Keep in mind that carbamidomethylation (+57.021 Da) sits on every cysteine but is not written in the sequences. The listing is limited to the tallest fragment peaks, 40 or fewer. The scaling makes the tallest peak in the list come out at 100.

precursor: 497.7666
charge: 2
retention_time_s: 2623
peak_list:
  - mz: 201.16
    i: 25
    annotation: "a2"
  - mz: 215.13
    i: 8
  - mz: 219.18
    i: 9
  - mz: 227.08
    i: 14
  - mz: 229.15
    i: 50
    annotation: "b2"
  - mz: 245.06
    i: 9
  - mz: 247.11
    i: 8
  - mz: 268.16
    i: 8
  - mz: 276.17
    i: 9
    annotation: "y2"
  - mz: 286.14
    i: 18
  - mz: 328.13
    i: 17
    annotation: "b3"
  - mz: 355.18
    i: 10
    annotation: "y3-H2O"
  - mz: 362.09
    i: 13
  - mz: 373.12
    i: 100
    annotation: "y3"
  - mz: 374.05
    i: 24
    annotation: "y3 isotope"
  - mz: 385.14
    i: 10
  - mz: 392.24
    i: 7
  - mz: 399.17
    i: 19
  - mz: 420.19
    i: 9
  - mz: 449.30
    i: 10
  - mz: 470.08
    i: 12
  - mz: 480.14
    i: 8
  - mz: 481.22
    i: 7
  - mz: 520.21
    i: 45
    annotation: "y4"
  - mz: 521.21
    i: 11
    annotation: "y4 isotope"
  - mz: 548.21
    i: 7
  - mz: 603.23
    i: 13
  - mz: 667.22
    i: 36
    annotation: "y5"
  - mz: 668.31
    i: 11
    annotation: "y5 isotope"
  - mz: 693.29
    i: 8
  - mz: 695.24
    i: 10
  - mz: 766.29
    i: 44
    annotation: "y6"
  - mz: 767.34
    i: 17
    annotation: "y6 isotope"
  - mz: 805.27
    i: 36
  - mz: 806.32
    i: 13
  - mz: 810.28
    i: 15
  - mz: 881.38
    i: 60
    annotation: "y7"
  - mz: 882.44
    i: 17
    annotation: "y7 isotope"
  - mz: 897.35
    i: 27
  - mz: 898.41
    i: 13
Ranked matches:
1. IDVFFPEK [99%]
PTMs: none; Chemical formula: C49H71N9O13; Calculated monoisotopic mass: 993.5171 Da; Precursor mass error: +1.5 ppm; Intensity explained: 60%; Bond coverage: 6 of 7; Observed mass: 993.519 Da; Residues the ladder does not order: E7-K8

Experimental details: The origin of the sample is Bacillus subtilis subsp. subtilis NCIB 3610 = ATCC 6051 = DSM 10. Recorded for this sample: strain: NCIB 3610; material: pellicle biofilm cells; time: 32 h. The proteins had been digested by trypsin. Precursor fragmentation: HCD. Fragment masses are of low resolution, good to about 0.5 m/z.